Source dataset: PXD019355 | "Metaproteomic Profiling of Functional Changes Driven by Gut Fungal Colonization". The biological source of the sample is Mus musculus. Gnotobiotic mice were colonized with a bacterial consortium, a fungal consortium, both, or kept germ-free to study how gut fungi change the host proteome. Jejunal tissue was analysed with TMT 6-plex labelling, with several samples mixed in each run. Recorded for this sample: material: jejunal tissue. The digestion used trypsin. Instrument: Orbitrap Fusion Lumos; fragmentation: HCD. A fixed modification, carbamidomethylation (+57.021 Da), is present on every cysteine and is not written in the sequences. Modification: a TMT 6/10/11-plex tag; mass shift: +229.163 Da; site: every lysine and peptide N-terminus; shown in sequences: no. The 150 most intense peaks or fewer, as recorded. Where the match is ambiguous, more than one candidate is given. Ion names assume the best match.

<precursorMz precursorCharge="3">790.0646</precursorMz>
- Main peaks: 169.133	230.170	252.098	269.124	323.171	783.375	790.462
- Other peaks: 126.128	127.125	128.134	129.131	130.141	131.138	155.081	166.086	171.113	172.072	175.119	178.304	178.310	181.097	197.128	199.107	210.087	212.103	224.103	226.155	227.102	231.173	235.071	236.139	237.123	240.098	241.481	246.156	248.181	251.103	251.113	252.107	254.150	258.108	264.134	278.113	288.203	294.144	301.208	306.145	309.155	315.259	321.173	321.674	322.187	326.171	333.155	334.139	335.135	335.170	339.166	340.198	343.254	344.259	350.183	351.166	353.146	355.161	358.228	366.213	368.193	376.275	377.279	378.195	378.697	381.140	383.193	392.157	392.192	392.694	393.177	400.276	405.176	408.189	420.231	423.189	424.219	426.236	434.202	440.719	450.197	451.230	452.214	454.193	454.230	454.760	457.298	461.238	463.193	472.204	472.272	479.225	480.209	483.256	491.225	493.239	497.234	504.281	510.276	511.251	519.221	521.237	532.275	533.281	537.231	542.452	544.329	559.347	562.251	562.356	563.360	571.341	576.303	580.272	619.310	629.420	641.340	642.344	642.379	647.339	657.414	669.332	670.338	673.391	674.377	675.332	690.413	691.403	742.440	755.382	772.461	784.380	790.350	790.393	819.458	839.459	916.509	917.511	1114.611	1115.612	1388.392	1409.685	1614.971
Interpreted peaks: y1 +K at 376.28, y2 +W at 562.36, y3 +Q at 690.41, y4 +E at 819.46, y5 +P at 916.51, y7 +PT at 1114.61, b1 +A at 301.21, b2 +C at 461.24, b3 +A at 532.28, b4 +H at 669.33, b4^2+ at 335.17, b5 +N at 783.38, b5^2+ at 392.19, b6^2+ +P at 440.72, y3-NH3 at 673.39, a3 at 504.28, a4 at 641.34, a5 at 755.38, internal-PEQ at 355.16, internal-PTGTD at 472.20, tag ion at 230.17, tag reporter at 126.13, tag reporter at 127.13, tag reporter at 128.13, tag reporter at 129.13, tag reporter at 130.14, tag reporter at 131.14, tag ion M+1 at 231.17, y1 M+1 at 377.28, b5^2+ M+1 at 392.69, b3 M+1 at 533.28, y2 M+1 at 563.36, a4 M+1 at 642.34, b4 M+1 at 670.34, b5 M+1 at 784.38, y5 M+1 at 917.51, y7 M+1 at 1115.61
Ranking:
1) ACAHNPTGTDPTPEQWK | 99%
PTMs: only the fixed ones
Formula: C97[13C]8H160N26[15N]2O32S
Precursor mass error: +1.5 ppm
Matched intensity: 32%
Backbone bonds with an ion: 12 of 16
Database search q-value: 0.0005
Neutral mass: 2367.172 Da